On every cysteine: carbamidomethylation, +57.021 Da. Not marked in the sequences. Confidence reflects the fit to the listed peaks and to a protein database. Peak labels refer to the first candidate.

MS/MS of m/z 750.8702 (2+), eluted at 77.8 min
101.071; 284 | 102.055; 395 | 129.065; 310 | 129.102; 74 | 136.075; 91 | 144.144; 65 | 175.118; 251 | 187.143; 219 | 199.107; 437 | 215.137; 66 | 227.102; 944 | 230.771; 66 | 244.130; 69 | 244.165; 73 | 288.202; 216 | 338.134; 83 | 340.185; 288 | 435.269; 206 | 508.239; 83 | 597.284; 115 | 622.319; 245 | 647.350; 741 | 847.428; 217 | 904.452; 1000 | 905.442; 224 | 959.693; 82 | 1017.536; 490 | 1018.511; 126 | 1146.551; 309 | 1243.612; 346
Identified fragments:
y_1+ +R	175.118
y_2+ +L	288.202
y_3+ +F	435.269
y_5+ +PD	647.350
y_7+ +AQ[+0.9840]	847.428
y_8+ +G	904.452
y_9+ +L	1017.536
y_11+ +PE	1243.612
y_11++	622.319
b_2+ +GA	129.065
b_6+	597.284
a_2+	101.071
internal EP-CO	199.107
internal EP	227.102
internal PEL	340.185
imm. E	102.055
Leading candidate: GAEPELGAQ[+0.9840]PDFLR
Assignment confidence: 98%
Mods: deamidation on Q9
Precursor error: +0.1 ppm
Share of listed intensity explained: 80%
Precursor neutral mass: 1499.726 Da

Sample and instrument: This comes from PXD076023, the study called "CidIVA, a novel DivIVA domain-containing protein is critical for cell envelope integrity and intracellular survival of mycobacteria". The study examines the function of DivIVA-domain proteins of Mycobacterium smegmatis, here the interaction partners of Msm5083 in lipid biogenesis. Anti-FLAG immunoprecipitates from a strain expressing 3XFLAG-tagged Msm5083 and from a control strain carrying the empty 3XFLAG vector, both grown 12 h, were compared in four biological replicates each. Sample conditions: organism: Mycobacterium smegmatis; material: cell lysate immunoprecipitate; treatment: anti-FLAG pull-down; time: 12 h growth. Enzyme: trypsin. Instrument: orbitrap; fragmentation: HCD.